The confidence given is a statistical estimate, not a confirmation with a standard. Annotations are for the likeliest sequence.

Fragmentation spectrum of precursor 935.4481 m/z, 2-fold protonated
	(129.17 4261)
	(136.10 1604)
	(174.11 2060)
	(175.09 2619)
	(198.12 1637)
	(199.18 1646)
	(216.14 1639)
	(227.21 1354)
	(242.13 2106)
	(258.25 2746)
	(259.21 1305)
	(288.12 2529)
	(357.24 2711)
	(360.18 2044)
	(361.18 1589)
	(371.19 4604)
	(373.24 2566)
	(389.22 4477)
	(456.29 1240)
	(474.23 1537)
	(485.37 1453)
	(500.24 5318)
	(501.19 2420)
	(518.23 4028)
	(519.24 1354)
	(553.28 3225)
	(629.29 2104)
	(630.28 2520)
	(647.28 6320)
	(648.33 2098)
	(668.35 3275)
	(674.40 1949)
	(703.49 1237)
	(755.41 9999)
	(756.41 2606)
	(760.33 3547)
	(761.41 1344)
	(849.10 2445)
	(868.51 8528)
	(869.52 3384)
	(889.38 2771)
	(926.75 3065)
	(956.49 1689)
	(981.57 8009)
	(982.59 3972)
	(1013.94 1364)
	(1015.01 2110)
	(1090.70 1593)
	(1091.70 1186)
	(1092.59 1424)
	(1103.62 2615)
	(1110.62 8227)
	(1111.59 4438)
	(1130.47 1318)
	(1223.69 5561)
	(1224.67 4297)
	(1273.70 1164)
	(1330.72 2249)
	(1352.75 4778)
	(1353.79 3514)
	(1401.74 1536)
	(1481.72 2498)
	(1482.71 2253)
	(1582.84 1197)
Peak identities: y1 +R = 175.09, y4 +SKY = 553.28, y5 +D = 668.35, y6 +S = 755.41, y7 +L = 868.51, y8 +L = 981.57, y9 +E = 1110.62, y10 +L = 1223.69, y11 +E = 1352.75, y12 +E = 1481.72, y13 +T = 1582.84, y14^2 +N = 849.10, b1 +[+42.0106]-M = 174.11, b2 +N = 288.12, b3 +T = 389.22, b4 +E = 518.23, b5 +E = 647.28, b6 +L = 760.33, b7 +E = 889.38, y9-H2O = 1092.59, b3-H2O = 371.19, b4-H2O = 500.24, b5-H2O = 629.29, b5-NH3 = 630.28, parent-H2O^2 = 926.75, imm(Y) = 136.10, b4+i = 519.24, b5+i = 648.33, y6+i = 756.41, b6+i = 761.41, y7+i = 869.52, y8+i = 982.59, y9+i = 1111.59, y10+i = 1224.67, y11+i = 1353.79, y12+i = 1482.71
Sequences that fit:
1. [+42.0106]-MNTEELELLSDSKYR: 99%
Modifications: acetylation on the N-terminus; Molecular formula: C79H128N20O30S; Calculated mass: 1868.8826 Da; Observed mass: 1868.882 Da; Residues the ladder does not order: S12-Y14

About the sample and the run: Sample origin: Homo sapiens. Sample conditions: strain: HEK; material: cell lysate; extract: GFP-Trap immunoprecipitation, on-bead trypsin/LysC digest; time: 2 days after transfection. The digestion used trypsin. Recorded with HCD fragmentation (instrument: Orbitrap Fusion). Fragments were measured at unit resolution, so match them within 0.5 m/z.